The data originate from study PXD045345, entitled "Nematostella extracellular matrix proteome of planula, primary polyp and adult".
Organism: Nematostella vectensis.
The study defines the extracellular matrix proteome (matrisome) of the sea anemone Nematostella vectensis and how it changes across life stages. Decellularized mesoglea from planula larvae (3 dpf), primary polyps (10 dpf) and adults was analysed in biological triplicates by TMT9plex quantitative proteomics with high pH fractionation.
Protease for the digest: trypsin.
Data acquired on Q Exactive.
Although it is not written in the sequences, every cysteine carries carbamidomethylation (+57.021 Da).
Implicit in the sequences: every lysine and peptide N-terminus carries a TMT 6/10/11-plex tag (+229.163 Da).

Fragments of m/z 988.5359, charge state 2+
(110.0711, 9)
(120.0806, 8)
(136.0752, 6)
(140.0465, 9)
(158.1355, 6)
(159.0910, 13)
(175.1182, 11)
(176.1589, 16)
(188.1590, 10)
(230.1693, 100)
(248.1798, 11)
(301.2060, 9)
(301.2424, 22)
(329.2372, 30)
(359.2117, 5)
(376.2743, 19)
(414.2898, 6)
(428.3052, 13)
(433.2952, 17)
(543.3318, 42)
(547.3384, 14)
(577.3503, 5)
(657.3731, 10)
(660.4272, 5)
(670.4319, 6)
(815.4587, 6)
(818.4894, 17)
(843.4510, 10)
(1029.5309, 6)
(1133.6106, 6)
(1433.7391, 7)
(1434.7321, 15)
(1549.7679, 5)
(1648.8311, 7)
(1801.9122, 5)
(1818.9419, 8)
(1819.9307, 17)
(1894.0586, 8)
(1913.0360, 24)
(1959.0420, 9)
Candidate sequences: {"VVDGGWWEGTLNGK": "very strong, 99%"}
Modifications: only the fixed ones | Molecular formula: C85[13C]8H140N20[15N]2O25 | Calculated mass: 1975.0569 Da | Backbone bonds with an ion: 11 of 13 | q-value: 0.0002 | Measured neutral mass: 1975.057 Da
Fragment ions: 376.2743 y1, 433.2952 y2, 547.3384 y3, 660.4272 y4, 818.4894 y6, 1133.6106 y8, 1433.7391 y11, 329.2372 b1, 428.3052 b2, 543.3318 b3, 657.3731 b5, 843.4510 b6, 1029.5309 b7, 301.2424 a1, 815.4587 a6, 159.0910 Imm-W, 230.1693 whole tag